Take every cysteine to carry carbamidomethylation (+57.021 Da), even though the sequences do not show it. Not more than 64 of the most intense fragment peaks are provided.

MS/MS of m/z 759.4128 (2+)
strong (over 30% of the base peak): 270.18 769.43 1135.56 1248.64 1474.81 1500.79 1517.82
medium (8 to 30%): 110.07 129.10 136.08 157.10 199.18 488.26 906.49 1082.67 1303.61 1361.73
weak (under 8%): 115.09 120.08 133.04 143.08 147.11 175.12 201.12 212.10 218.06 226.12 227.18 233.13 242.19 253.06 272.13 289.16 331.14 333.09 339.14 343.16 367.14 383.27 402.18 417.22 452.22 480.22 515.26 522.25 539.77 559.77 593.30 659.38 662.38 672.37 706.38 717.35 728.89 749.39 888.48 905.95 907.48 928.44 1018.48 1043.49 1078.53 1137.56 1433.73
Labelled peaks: 175.12 is y1 +R, 289.16 is y2 +N, 417.22 is y3 +Q, 488.26 is y4 +A, 769.43 is y7 +PAI, 906.49 is y8 +H, 1078.53 is y10 +GD, 539.77 is y10(2+), 1135.56 is y11 +G, 1248.64 is y12 +L, 1361.73 is y13 +L, 157.10 is b1 +[Carbamyl]-L, 270.18 is b2 +L, 383.27 is b3 +L, 749.39 is b7, 272.13 is y2-NH3, 559.77 is y11-NH3(2+), 129.10 is a1, 242.19 is a2, 1517.82 is precursor, 199.18 is internal-LL-CO, 227.18 is internal-LL, 343.16 is internal-LGGD, 367.14 is internal-GGDH, 110.07 is H immonium
Putative IDs:
1. [Carbamyl]-LLLGGDHPAIAQNR - highly likely
Modified residues: carbamylation on the N-terminus | Theoretical neutral mass: 1516.8110 Da | Explained intensity: 66% | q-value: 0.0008 | Protein: Aspartate aminotransferase (NEMVEDRAFT_v1g246662, A7SPW2) | Species: Nematostella vectensis

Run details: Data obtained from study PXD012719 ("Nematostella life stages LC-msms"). Taxon: Nematostella vectensis. Proteolysis: trypsin. Data acquired on Q Exactive. Fragment m/z values are singly charged equivalents where a charge could be assigned, and as recorded otherwise.